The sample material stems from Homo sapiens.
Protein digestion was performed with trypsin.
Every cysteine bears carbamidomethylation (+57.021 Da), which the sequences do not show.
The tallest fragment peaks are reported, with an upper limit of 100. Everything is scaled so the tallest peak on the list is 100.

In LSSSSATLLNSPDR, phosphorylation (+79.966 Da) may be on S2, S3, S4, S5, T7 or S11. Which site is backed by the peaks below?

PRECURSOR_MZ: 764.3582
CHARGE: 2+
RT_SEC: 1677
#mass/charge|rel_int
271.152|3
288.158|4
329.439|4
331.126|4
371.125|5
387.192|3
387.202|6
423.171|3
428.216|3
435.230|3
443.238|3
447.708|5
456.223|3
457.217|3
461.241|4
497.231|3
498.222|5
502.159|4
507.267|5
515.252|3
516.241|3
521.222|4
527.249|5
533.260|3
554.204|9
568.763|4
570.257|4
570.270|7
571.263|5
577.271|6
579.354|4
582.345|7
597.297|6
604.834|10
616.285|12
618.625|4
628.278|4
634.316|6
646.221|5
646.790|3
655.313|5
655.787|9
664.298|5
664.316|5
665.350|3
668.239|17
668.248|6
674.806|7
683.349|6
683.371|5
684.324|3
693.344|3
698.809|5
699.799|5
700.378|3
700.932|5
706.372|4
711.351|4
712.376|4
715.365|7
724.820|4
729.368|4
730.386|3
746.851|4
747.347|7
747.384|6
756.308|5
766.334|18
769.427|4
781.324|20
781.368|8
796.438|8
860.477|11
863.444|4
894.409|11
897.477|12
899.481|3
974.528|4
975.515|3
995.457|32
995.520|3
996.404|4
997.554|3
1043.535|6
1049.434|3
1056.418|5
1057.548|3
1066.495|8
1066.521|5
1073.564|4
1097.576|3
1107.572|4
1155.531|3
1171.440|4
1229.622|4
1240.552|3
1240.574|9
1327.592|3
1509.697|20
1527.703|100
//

S11 is the site: LSSSSATLLNS(ph)PDR. When tested against y5+ at 668.239, y6+ at 781.324 and y7+ at 894.409, the placement at S11 holds and the placement at T7 does not. y5+ at 668.239, y6+ at 781.324 and y8+ at 995.457 will fit S11 but will not fit S5. The evidence from y5+ at 668.239, y6+ at 781.324 and y8+ at 995.457 fits S11 and not S4.

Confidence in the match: firm
Interpreted peaks:
mz,ion
1527.703,prec+
995.457,y8+
781.324,y6+
668.239,y5+
616.285,b7-H2O+
897.477,y8-H3PO4+
894.409,y7+
860.477,b9+
655.787,y12-NH3++
554.204,y4+
1066.495,y9+
796.438,y7-H3PO4+
715.365,prec-H3PO4++
1043.535,b11-H3PO4+
387.202,y3+
634.316,b7+
747.384,b8+
577.271,y10++
683.349,y6-H3PO4+
698.809,y13-H2O++
498.222,y8++
447.708,y7++
664.298,y12++
568.763,y10-NH3++
974.528,b10+
288.158,b3+
729.368,b8-H2O+
1229.622,y12-H3PO4+
570.257,y5-H3PO4+
456.223,y4-H3PO4+
1327.592,y12+
533.260,b6+
1240.552,y11+
515.252,b6-H2O+